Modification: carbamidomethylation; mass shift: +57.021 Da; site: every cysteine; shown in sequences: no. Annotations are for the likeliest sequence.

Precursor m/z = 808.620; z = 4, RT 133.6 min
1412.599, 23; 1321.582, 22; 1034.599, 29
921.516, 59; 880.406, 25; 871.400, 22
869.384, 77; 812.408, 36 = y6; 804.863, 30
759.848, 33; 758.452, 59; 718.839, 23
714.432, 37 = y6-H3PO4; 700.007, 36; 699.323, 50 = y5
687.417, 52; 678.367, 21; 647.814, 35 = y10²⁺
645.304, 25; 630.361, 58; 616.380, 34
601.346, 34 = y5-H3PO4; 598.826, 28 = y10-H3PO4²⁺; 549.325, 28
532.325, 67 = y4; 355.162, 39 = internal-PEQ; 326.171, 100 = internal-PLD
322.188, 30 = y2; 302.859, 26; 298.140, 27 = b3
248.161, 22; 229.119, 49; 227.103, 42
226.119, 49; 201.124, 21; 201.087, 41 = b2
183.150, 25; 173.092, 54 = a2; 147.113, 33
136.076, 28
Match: AEPLDPEADSHVEVFGDEPEQQLS(ph)PIFR
Conf.: fairly confident
Modified residues: phosphorylation on S24
Molecular formula: C139H208N35O52P
Theoretical neutral mass: 3230.4445 Da
Share of listed intensity explained: 38%
Bond coverage: 7 of 27
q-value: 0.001
Organism: Homo sapiens
Stretches of unproven order: A1-E2, L4-E18, P19-Q22, P25-I26, F27-R28

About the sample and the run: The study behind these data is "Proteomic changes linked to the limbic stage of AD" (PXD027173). organism=Homo sapiens. Experimental condition: material: brain tissue, entorhinal cortex; clinical group: Alzheimer's disease (Braak stage III-IV); extract: Fe(III)-IMAC phosphopeptide enrichment. For digestion, trypsin was used. Instrument: Q Exactive HF (fragmentation by HCD).